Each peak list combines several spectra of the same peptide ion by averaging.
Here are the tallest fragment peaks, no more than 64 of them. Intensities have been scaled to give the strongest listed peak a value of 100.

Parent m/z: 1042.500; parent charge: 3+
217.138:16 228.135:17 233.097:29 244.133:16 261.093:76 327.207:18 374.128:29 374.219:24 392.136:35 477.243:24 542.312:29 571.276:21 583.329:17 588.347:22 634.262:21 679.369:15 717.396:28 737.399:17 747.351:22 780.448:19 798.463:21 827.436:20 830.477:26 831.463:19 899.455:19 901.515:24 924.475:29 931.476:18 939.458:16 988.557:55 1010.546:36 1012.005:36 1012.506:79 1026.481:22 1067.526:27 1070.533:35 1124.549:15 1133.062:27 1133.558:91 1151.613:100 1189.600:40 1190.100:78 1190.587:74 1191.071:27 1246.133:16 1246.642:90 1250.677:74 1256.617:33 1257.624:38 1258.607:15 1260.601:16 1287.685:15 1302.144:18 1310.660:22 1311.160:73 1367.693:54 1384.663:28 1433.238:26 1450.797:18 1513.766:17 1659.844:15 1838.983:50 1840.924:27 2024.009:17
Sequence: EMMLELIN[Deamidated]QPEHFKQWFGEFISQSR, good, 95%
Calculated monoisotopic mass: 3124.4787 Da | Explained intensity: 53% | Cleavages seen: 13 of 24 | From protein: Ribosomal protein uL16 3-hydroxylase (roxA, P27431) | Protein positions: 252-276 | Order not fixed by the main ion series: E1-M2, N8-Q9, P10-H12, F13-K14, F17-E19, F20-I21, S22-R25
Ion assignments:
- y4, 477.24
- y6 +FI, 737.40
- y9 +FGE, 1070.53
- y10 +W, 1256.62
- y11 +Q, 1384.66
- y13 +FK, 1659.84
- y16^2+ +PEH, 1012.01
- y18^2+ +N[Deamidated]Q, 1133.56
- y19^2+ +I, 1190.10
- y20^2+ +L, 1246.64
- y21^2+ +E, 1311.16
- y22^2+ +L, 1367.69
- y23^2+ +M, 1433.24
- b2 +EM, 261.09
- b3 +M, 392.14
- b5 +LE, 634.26
- b6 +L, 747.35
- y17-NH3^2+, 1067.53
- y18-H2O^2+, 1124.55
- y21-H2O^2+, 1302.14
- b3-H2O, 374.13
- a2, 233.10
- y16^2+ M+1, 1012.51
- y19^2+ M+1, 1190.59
- y19^2+ M+2, 1191.07
- y10 M+1, 1257.62
- y10 M+2, 1258.61

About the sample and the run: Sample from Escherichia coli. Peptide fragmentation: HCD.